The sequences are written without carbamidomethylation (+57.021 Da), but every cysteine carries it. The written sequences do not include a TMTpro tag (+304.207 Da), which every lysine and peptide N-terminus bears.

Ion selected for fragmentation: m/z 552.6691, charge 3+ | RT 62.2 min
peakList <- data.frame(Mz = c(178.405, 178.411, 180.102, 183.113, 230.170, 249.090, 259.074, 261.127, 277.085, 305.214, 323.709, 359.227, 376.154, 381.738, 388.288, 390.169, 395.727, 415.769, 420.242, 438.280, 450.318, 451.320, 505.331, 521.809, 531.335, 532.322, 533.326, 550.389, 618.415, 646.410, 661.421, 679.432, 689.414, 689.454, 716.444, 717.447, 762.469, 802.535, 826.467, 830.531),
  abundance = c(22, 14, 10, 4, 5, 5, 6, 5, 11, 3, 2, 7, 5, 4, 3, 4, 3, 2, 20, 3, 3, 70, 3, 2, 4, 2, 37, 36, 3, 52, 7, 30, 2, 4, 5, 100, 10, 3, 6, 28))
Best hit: DILALM(ox)EVK
Posterior probability: 99%
Modifications: oxidation on M6
Molecular formula: C62[13C]14H132N12[15N]4O21S
Share of listed intensity explained: 83%
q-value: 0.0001
Source protein: THAP domain-containing protein 11 (THAP11, Q96EK4)
Position in protein: 266-274
Neutral mass: 1654.985 Da
Stretches of unproven order: none
Assignments:
m/z 249.09: int. M(ox)E-CO
m/z 259.07: int. M(ox)E-H2O
m/z 261.13: int. LM(ox)
m/z 277.09: int. M(ox)E
m/z 305.21: tag ion
m/z 376.15: int. M(ox)EV
m/z 390.17: int. LM(ox)E
m/z 420.24: b1
m/z 451.32: y1
m/z 505.33: a2
m/z 531.34: precursor-CH4SO^3
m/z 533.33: b2
m/z 550.39: y2
m/z 618.42: a3
m/z 646.41: b3
m/z 661.42: y3-H2O
m/z 679.43: y3
m/z 689.45: a4
m/z 717.45: b4
m/z 762.47: y4-CH4SO
m/z 802.54: a5
m/z 826.47: y4
m/z 830.53: b5

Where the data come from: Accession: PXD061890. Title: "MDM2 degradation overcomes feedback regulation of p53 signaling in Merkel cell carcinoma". This sample is of Homo sapiens origin. The peptides come from proteins digested with trypsin. Note that the data were acquired on Orbitrap Fusion Lumos with HCD fragmentation.